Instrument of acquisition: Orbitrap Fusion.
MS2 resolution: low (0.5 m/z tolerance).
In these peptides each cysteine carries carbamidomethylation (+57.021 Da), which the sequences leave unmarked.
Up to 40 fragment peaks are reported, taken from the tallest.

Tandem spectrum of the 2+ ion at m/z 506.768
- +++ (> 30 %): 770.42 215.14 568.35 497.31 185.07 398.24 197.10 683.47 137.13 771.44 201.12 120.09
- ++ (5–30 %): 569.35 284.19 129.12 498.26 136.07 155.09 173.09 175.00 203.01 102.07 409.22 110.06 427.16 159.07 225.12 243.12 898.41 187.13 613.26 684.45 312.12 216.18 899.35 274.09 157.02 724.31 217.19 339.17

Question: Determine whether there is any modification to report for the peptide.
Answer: Yes, it is modified: a heavy SILAC label on R9.

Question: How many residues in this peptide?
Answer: Number of residues: 9.

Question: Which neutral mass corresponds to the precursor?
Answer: The m/z less the proton mass (1.00728), all multiplied by 2, is 1011.521 Da.

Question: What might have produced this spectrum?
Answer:
1. ELSDAVNVR(+10) | firm, 99%

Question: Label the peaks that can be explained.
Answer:
102.07	a1
185.07	y1
215.14	a2
225.12	b2-H2O
243.12	b2
284.19	y2
312.12	b3-H2O
398.24	y3
427.16	b4-H2O
497.31	y4
568.35	y5
569.35	y5 iso1
683.47	y6
684.45	y6 iso1
770.42	y7
771.44	y7 iso1

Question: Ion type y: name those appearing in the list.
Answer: y1, y2, y3, y4, y5, y6 and y7.